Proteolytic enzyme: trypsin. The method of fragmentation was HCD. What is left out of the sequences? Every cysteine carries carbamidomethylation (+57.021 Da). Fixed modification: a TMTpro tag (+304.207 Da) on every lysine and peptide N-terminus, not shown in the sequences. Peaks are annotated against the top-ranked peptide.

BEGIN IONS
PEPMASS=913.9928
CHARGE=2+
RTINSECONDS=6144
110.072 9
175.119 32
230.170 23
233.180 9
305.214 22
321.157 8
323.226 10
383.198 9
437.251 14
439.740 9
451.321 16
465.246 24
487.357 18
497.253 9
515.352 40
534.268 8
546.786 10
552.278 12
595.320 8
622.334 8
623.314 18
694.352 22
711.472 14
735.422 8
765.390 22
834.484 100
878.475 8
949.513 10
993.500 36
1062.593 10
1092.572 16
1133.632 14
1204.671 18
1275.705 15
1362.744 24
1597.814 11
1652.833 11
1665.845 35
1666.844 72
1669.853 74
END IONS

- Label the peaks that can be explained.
  y1+ at 175.12, intact tag at 305.21, y2-NH3+ at 321.16, y3+ at 437.25, b1+ at 465.25, b2-H2O+ at 534.27, b2+ at 552.28, a3+ at 595.32, y5+ at 622.33, b3+ at 623.31, b4+ at 694.35, y6+ at 735.42, b5+ at 765.39, y7+ at 834.48, b6+ at 878.48, y8+ at 949.51, b7+ at 993.50, y9+ at 1062.59, b8+ at 1092.57, y10+ at 1133.63, y11+ at 1204.67, y12+ at 1275.71, y13+ at 1362.74

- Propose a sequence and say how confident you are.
  1. CSAAALDVLANVYR, 99%